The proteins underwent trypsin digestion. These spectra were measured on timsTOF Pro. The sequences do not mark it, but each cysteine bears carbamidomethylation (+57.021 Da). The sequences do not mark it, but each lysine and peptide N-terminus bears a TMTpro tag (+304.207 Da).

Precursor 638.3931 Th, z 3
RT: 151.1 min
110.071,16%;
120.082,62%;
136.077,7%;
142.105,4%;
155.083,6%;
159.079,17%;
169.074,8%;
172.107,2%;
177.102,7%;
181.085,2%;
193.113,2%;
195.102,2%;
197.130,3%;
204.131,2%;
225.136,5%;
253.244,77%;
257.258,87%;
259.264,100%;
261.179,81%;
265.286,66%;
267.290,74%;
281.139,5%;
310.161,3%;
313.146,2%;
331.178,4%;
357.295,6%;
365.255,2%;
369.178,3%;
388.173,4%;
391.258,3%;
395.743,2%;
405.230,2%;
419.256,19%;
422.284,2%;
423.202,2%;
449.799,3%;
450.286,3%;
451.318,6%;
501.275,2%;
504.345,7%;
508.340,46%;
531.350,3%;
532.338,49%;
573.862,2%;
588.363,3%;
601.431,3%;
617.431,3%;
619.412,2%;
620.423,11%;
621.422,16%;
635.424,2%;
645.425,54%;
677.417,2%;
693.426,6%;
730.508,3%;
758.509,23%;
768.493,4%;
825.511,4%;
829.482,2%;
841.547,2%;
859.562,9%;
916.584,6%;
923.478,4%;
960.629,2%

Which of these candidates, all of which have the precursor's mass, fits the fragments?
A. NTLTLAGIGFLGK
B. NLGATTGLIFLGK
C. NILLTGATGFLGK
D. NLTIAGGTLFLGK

Candidate C. Count the b and y ions that match: 6 for A, 6 for B, 11 for C and 6 for D.

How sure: 99%
Ion assignments:
m/z 451.318: y1+
m/z 508.340: y2+
m/z 621.422: y3+
m/z 768.493: y4+
m/z 825.511: y5+
m/z 419.256: b1+
m/z 532.338: b2+
m/z 645.425: b3+
m/z 758.509: b4+
m/z 859.562: b5+
m/z 916.584: b6+
m/z 841.547: b5-H2O+
m/z 391.258: a1+
m/z 504.345: a2+
m/z 617.431: a3+
m/z 730.508: a4+
m/z 120.082: imm(F)